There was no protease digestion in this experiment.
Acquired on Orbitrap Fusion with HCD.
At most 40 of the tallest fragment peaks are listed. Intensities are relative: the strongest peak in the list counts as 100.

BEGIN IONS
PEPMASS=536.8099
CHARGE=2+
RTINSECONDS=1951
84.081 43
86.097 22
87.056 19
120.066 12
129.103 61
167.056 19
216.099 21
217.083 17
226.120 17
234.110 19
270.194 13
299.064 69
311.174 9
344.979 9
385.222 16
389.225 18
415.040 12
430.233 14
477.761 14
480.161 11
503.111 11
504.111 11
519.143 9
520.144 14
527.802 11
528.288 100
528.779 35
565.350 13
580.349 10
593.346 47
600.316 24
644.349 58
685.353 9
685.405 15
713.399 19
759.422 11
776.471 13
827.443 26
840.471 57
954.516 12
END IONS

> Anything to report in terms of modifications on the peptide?
None.

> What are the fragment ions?
  270.19 b2 +RI
  385.22 b3 +D
  600.32 b5 +TN
  713.40 b6 +L
  827.44 b7 +N
  685.41 a6
  84.08 imm(K-NH3)
  86.10 imm(L/I)
  87.06 imm(N)

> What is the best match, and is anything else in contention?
{"RIDTNLNKV": 0.99}
Probable second peptide in the scan: KLM[+15.9949]PSAPVNT, 2+, precursor 537.29. Ions: y1 120.07, y2 234.11, b3 389.23, y4 430.23, b6 644.35, y7 685.35, b8 840.47, b9 954.52